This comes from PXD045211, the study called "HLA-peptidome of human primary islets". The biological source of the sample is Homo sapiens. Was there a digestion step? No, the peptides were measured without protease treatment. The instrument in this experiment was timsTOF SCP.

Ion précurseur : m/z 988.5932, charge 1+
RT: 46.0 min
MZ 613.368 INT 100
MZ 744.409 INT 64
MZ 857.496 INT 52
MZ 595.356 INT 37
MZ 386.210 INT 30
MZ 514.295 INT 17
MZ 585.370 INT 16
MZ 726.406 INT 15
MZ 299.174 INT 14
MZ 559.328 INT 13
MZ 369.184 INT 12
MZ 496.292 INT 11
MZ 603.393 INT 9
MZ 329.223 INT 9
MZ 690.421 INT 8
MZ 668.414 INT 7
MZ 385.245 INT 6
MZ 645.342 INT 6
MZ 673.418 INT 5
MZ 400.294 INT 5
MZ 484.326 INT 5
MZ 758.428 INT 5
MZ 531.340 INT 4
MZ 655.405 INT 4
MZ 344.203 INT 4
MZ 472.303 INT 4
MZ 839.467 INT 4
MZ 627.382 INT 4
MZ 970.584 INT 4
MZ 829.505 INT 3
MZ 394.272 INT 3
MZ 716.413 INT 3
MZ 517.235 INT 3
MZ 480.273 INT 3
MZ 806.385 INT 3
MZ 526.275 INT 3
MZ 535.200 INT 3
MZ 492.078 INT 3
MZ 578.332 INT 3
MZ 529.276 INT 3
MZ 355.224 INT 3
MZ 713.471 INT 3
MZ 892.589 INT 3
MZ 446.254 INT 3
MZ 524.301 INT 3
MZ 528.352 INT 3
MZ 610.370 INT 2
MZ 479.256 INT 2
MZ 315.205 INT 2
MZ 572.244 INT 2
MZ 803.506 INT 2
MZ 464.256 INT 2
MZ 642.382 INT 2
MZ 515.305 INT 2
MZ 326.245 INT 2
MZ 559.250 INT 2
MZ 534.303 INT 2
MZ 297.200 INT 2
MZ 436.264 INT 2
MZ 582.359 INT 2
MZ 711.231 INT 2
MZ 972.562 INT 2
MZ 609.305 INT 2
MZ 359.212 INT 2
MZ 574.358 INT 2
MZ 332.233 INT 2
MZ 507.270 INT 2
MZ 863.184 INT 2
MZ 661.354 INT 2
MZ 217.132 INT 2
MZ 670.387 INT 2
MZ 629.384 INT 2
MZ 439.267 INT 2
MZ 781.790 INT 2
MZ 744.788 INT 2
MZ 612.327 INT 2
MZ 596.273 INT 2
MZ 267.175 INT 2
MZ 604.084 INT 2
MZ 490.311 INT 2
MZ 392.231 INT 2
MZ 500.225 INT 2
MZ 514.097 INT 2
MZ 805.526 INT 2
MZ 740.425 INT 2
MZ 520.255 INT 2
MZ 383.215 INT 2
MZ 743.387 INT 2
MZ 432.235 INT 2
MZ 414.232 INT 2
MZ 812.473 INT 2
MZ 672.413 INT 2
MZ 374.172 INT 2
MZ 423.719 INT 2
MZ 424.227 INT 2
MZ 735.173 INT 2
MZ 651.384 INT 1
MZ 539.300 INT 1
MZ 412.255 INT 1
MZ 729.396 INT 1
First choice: GQLSKVMII [0.99]
Modified residues: none | Molecular formula: C44H81N11O12S | Mass error: +7.3 ppm | Intensity explained: 68% | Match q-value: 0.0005 | Source protein: Cystic fibrosis transmembrane conductance regulator (CFTR, P13569) | Location: 1185-1193 | Precursor neutral mass: 987.586 Da | Order not fixed by the main ion series: G1-Q2
Explained peaks:
613.37	b(6)
744.41	b(7)
857.50	b(8)
595.36	b(6)-H2O
386.21	b(4)
514.30	b(5)
585.37	a(6)
726.41	b(7)-H2O
299.17	b(3)
369.18	b(4)-NH3
496.29	b(5)-H2O
603.39	y(5)
329.22	int. LSK
690.42	y(6)
344.20	int. VMI
472.30	int. KVMI
839.47	b(8)-H2O
970.58	p-H2O
829.51	a(8)
716.41	a(7)
315.21	int. SKV
803.51	y(7)
515.31	b(5) isotope
359.21	int. KVM
672.41	y(6)-H2O